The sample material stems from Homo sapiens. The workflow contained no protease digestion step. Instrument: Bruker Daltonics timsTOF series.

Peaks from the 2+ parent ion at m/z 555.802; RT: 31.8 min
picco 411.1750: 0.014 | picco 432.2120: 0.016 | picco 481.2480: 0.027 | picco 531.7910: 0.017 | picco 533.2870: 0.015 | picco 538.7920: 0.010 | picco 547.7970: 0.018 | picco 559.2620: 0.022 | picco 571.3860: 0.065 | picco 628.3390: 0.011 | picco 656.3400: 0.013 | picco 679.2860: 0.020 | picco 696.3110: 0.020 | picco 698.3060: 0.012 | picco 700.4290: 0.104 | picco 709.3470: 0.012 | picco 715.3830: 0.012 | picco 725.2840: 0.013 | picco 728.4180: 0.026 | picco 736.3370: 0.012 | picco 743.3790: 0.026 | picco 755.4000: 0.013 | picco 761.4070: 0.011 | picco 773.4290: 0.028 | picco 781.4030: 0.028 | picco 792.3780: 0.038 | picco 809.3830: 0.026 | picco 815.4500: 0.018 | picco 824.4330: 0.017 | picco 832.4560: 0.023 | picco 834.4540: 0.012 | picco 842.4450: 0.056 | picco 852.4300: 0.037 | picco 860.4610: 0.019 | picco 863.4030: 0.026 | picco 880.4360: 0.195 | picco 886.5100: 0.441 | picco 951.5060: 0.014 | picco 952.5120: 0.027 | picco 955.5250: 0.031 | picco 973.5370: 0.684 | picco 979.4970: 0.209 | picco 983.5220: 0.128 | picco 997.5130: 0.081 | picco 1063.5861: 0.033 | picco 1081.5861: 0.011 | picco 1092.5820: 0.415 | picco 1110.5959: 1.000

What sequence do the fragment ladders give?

Neutral precursor mass: 1109.589 Da, from m/z 555.802 at charge 2+.

Start at 19.018 (water plus a proton) and follow the y series from the C-terminus:
y(n) 571.3860: +552.3682 = a stretch of undetermined residues
y(n) 700.4290: +129.0430 = E
y(n) 886.5100: +186.0810 = W
y(n) 973.5370: +87.0270 = S
Delta (MH+ - last y): 137.06 = H

The b series is read from the N-terminus and starts from a proton (1.007):
b(n) 411.1750: +410.1677 = a stretch of undetermined residues
b(n) 696.3110: +285.1360 = a gap, perhaps E + R, or V + W
b(n) 809.3830: +113.0720 = L/I
b(n) 880.4360: +71.0530 = A
b(n) 979.4970: +99.0610 = V
Beyond the last b ion, up to the whole peptide (MH+, less water): 113.09 = L/I

From b 696.3110, y 571.3860 and the neutral mass: 156.09 = R

The matched peptide reads HSWERLAVL and has a calculated mass of 1109.598 Da. Note that the steps do not separate L from I.

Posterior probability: 0.99
Identified fragments:
- b3, 411.18
- b7-NH3++, 432.21
- b8-H2O++, 481.25
- SWER internal, 559.26
- y5, 571.39
- b5-NH3, 679.29
- b5, 696.31
- y6, 700.43
- a6, 781.40
- b6-NH3, 792.38
- b6, 809.38
- a7, 852.43
- b7-NH3, 863.40
- b7, 880.44
- y7, 886.51
- a8, 951.51
- y8-H2O, 955.53
- y8, 973.54
- b8, 979.50
- precursor, 1110.60